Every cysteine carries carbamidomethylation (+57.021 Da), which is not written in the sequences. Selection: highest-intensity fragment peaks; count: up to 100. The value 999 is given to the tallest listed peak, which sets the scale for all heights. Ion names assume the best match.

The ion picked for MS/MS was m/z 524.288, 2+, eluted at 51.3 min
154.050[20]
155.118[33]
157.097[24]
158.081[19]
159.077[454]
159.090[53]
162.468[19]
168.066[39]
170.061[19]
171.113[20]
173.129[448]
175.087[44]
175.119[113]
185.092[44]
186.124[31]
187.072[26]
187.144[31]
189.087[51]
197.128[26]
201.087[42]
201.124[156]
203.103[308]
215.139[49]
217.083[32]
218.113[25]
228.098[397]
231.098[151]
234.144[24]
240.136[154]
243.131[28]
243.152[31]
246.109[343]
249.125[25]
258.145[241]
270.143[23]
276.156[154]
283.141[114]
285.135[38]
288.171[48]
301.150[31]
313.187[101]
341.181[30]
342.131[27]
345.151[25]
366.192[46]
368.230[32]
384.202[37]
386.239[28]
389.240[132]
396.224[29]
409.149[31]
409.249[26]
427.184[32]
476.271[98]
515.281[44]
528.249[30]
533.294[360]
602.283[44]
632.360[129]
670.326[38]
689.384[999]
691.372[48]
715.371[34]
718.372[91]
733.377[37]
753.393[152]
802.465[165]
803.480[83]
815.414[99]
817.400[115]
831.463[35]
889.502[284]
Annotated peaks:
y2 +EK 276.16
y3 +I 389.24
y4 +S 476.27
y5 +G 533.29
y6 +V 632.36
y7 +G 689.38
y8 +L 802.47
y9 +S 889.50
b2 +SA 159.08
b3 +S 246.11
b6 +LGV 515.28
y2-H2O 258.15
b3-H2O 228.10
b4-H2O 341.18
a3 218.11
int GV 157.10
int LG 171.11
int SL-CO 173.13
int SL 201.12
int GVGS 301.15
Top hit: SASLGVGSIEK (high); else SSALGVGSLEK (very low)
PTMs: none; Elemental formula: C44H78N12O17; Share of listed intensity explained: 61%; Bond coverage: 8 of 10; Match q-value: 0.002; Neutral mass: 1046.561 Da

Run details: Recorded for this sample: organism: Thalassiosira pseudonana; strain: CCMP1335; material: whole cells; treatment: cobalt added (no zinc); time: log phase; medium: EDTA-buffered trace metal seawater medium. Enzymatic digestion was performed using trypsin. The instrument in this experiment was Q Exactive.